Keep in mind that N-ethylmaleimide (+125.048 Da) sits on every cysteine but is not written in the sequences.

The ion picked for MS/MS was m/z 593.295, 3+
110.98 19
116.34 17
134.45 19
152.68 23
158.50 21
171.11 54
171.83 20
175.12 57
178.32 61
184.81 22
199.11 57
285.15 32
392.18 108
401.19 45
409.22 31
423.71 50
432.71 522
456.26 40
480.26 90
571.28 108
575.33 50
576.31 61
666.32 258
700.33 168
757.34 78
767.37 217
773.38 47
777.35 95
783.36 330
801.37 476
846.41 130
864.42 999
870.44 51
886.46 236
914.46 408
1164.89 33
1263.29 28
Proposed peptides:
1. RGEIDETIPTGEAAYR (prob. 0.99)
Theoretical neutral mass: 1776.8642 Da
Explained intensity: 88%
Cleavages seen: 10 of 15
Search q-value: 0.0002
Assigned peaks:
110.98 19 ?
116.34 17 ?
134.45 19 ?
152.68 23 ?
158.50 21 ?
171.11 54 internal-PT-CO
171.83 20 ?
175.12 57 y1
178.32 61 ?
184.81 22 ?
199.11 57 internal-PT
285.15 32 ?
392.18 108 b7-H2O++
401.19 45 b7++
409.22 31 y3
423.71 50 y8-H2O++
432.71 522 y8++
456.26 40 b4
480.26 90 y4
571.28 108 b5
575.33 50 ?
576.31 61 ?
666.32 258 y6
700.33 168 b6
757.34 78 ?
767.37 217 y7
773.38 47 a7
777.35 95 ?
783.36 330 b7-H2O
801.37 476 b7
846.41 130 y8-H2O
864.42 999 y8
870.44 51 ?
886.46 236 a8
914.46 408 b8
1164.89 33 ?
1263.29 28 ?

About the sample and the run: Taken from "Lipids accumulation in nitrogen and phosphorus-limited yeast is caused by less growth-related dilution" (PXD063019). Species listed for the study: Yarrowia lipolytica and Rhodotorula toruloides. Sample conditions: strain: IFO0880; material: cells; method: label-free data-dependent acquisition, Orbitrap Fusion Lumos. For digestion, trypsin was used. Fragmentation method: HCD.